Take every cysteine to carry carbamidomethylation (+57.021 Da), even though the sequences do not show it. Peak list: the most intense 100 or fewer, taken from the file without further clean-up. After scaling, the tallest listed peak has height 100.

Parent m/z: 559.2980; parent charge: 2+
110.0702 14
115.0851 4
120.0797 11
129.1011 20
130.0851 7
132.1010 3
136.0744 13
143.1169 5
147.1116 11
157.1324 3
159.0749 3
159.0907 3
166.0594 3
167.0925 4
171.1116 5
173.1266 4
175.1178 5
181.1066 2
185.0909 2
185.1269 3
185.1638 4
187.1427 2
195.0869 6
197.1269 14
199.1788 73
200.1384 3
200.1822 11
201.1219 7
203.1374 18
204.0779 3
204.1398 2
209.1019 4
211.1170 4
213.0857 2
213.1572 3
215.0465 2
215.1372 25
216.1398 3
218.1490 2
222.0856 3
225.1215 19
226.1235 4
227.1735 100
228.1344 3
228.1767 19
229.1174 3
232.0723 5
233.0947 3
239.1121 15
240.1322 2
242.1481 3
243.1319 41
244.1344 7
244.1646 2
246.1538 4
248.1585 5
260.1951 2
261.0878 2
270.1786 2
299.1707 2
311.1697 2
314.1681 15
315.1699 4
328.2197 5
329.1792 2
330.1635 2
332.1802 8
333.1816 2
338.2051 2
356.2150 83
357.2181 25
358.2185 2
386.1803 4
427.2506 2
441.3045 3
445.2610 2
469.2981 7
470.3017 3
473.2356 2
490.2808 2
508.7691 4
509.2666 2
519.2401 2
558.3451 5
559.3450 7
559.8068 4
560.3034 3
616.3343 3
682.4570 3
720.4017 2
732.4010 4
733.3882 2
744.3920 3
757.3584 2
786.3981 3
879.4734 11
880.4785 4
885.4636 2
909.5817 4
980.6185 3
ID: THFLEELTK - 90%
Formula: C51H80N12O16
Calculated monoisotopic mass: 1116.5815 Da
Intensity explained: 15%
Bond coverage: 6 of 8
Stretches of unproven order: L4-E5, E6-L7
Peak labels: imm(H) = 110.0702, imm(F) = 120.0797, y1-H2O = 129.1011, y1-NH3 = 130.0851, y1 = 147.1116, a2 = 211.1170, b2 = 239.1121, y2 = 248.1585, b3 = 386.1803, y4 = 490.2808, y8++ = 508.7691, y8++ M+1 = 509.2666, y6 = 732.4010, y7 = 879.4734, y7 M+1 = 880.4785

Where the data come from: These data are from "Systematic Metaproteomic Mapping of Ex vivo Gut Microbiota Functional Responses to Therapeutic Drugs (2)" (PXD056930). Conditions of this sample: organism: human gut metagenome; material: feces (ex vivo cultured gut microbiota). The peptides result from digestion with trypsin. MS instrument: Orbitrap Exploris 480 | fragmentation: HCD.